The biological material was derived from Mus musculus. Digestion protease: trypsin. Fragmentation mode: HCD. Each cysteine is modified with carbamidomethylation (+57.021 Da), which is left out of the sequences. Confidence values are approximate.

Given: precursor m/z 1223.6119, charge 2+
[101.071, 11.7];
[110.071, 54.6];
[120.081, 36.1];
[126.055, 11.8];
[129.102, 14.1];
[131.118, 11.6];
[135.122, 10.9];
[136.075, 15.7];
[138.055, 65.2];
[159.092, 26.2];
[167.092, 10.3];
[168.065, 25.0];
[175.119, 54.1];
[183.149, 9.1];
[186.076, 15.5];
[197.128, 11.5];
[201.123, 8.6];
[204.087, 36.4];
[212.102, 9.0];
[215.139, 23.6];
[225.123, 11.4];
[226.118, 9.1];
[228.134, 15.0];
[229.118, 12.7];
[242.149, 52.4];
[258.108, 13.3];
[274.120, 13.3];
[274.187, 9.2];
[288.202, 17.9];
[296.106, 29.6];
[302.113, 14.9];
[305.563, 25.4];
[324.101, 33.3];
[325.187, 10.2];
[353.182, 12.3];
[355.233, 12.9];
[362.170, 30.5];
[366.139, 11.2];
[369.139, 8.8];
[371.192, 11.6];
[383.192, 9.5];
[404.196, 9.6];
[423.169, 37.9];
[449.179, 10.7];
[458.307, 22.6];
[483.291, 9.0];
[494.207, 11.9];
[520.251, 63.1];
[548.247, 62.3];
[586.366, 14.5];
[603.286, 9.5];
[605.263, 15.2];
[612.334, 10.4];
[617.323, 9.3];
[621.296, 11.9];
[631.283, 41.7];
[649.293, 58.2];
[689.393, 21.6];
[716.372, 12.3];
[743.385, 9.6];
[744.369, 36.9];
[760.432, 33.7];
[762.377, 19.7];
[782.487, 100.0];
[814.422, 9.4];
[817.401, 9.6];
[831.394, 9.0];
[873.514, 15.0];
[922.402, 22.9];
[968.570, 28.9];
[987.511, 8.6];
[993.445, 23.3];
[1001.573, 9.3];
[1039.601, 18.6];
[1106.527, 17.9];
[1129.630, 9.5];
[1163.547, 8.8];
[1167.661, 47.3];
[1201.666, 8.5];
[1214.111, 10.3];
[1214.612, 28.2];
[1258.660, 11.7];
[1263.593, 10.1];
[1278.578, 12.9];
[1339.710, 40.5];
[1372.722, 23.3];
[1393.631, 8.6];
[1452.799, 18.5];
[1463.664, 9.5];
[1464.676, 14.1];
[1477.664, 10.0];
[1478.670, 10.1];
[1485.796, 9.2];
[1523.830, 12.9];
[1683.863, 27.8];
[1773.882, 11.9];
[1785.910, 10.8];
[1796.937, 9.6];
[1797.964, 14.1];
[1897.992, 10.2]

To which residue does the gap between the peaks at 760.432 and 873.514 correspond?
Observed difference: 113.082. Matching residue: leucine or isoleucine (L/I). Residue mass: 113.084.

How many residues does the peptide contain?
The peptide is 21 residues long.

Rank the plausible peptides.
VFDWIDANLNEQQIASNTLVR
Est. probability: 0.90
Close rivals: nothing close

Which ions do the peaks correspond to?
175.119: y1; 274.187: y2; 689.393: y6; 760.432: y7; 873.514: y8; 1001.573: y9; 1129.630: y10; 1372.722: y12; 1485.796: y13; 1785.910: y16; 362.170: b3; 548.247: b4; 520.251: a4; 1214.612: prec-H2O²⁺; 101.071: imm Q; 120.081: imm F; 159.092: imm W

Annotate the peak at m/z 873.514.
The m/z 873.514 peak is y8, meaning the last 8 residues (IASNTLVR), charge 1+.

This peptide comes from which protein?
Eukaryotic translation initiation factor 4 gamma 1 (Eif4g1, Q6NZJ6), residues 1460 to 1480.